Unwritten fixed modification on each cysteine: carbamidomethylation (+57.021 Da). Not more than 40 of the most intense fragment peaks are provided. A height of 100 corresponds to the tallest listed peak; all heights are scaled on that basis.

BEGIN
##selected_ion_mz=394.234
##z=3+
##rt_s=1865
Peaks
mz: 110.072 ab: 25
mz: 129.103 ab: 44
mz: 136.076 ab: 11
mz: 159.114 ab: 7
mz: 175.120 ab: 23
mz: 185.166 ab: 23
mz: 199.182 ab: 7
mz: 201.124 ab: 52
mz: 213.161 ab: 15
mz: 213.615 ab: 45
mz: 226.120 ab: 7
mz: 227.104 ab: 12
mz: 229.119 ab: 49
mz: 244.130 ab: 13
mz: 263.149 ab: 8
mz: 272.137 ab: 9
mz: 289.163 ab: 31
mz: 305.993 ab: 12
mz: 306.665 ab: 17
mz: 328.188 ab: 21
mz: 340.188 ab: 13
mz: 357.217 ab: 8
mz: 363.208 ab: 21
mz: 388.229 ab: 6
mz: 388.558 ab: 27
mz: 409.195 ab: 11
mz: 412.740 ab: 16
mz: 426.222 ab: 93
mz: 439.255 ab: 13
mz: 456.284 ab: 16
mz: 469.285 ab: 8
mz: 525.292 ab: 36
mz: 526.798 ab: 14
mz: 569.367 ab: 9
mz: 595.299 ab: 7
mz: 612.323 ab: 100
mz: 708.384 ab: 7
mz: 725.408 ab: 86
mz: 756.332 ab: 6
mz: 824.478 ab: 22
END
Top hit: KDLVLSVHNR
Posterior probability: 99%
PTMs: none; Chemical formula: C51H89N17O15; Calculated mass: 1179.6724 Da; Intensity explained: 91%; Protein's organism: Homo sapiens; Stretches of unproven order: none
Peak labels:
| m/z | ion |
|---|---|
| 110.072 | Imm-H |
| 175.120 | y1 |
| 185.166 | int(LV-CO) |
| 201.124 | int(LS) |
| 213.161 | int(LV) |
| 213.615 | y3^2+ |
| 226.120 | b2-H2O |
| 227.104 | b2-NH3 |
| 229.119 | int(DL) |
| 244.130 | b2 |
| 263.149 | y4^2+ |
| 272.137 | y2-NH3 |
| 289.163 | y2 |
| 306.665 | y5^2+ |
| 328.188 | int(DLV) |
| 340.188 | b3-NH3 |
| 357.217 | b3 |
| 363.208 | y6^2+ |
| 388.229 | precursor-H2O^3+ |
| 388.558 | precursor-NH3^3+ |
| 409.195 | y3-NH3 |
| 412.740 | y7^2+ |
| 426.222 | y3 |
| 439.255 | b4-NH3 |
| 456.284 | b4 |
| 469.285 | y8^2+ |
| 525.292 | y4 |
| 526.798 | y9^2+ |
| 569.367 | b5 |
| 595.299 | y5-NH3 |
| 612.323 | y5 |
| 708.384 | y6-NH3 |
| 725.408 | y6 |
| 824.478 | y7 |

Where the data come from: The biological material was derived from Homo sapiens. Frag. method: HCD.